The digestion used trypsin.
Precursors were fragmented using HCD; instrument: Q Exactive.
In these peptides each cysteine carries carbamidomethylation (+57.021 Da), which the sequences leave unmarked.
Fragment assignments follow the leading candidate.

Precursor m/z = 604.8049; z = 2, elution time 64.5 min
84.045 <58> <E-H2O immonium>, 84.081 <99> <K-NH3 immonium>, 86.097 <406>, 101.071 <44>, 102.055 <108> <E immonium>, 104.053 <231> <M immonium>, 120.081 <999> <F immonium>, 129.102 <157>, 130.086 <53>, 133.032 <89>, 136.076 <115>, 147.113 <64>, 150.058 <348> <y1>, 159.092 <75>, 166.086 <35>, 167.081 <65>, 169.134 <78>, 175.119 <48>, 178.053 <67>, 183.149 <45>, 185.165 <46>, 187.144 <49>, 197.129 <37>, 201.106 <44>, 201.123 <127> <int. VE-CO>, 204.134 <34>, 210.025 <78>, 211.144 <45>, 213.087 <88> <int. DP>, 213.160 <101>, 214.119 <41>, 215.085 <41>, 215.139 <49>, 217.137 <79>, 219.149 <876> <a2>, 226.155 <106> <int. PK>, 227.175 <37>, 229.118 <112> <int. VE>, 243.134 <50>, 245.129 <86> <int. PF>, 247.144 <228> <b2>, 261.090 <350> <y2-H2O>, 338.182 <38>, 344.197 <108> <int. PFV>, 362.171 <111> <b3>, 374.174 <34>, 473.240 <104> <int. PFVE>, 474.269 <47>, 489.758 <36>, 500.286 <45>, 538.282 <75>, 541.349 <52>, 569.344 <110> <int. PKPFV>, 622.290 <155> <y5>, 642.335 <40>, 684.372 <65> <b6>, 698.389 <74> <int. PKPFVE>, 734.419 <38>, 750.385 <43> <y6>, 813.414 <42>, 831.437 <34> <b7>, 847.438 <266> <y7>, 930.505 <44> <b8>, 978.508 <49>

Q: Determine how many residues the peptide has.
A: A total of 10 residues.

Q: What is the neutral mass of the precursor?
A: 1207.595 Da, where the mass equals 2 times (m/z − 1.00728).

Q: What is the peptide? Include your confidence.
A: FVDPKPFVEM
Confidence: very strong, 99%